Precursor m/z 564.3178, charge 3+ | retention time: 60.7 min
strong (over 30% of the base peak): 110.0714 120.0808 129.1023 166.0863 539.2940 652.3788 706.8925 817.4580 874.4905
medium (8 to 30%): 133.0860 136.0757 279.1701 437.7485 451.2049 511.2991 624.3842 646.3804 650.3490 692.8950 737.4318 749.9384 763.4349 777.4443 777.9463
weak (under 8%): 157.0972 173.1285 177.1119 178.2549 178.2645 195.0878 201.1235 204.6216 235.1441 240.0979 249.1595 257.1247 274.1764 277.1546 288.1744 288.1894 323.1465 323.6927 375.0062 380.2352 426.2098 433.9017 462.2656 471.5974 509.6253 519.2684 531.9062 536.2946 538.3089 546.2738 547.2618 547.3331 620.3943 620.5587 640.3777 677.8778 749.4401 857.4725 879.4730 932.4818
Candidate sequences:
#1 HPRAIALDPRDGILF - almost certain, 99%
Mods: none; Formula: C77H123N23O20; Precursor mass error: +0.1 ppm; Share of listed intensity explained: 63%; Precursor neutral mass: 1689.932 Da; Residues the ladder does not order: P2-I5, P9-G12
Peak identities:
y1 166.0863
y2 279.1701
y7 817.4580
y8 932.4818
y14++ 777.4443
b5++ 288.1744
b6 646.3804
b6++ 323.6927
b7++ 380.2352
b8 874.4905
b8++ 437.7485
b12++ 650.3490
b13++ 706.8925
b14++ 763.4349
int(PRDG) 426.2098
int(PRDGI) 539.2940
int(PRDGIL) 652.3788
Imm-H 110.0714
Imm-F 120.0808
y14++ isotope 777.9463

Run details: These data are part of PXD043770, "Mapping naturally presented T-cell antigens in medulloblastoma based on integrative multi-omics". The sample under study is from Homo sapiens. Sample conditions: material: brain tumor tissue; clinical group: medulloblastoma; extract: HLA class II immunoprecipitation (Tü39 and L243). Peptides analyzed as is, no protease digest. Peptides were fragmented with HCD and the spectra were recorded on Orbitrap Fusion Lumos.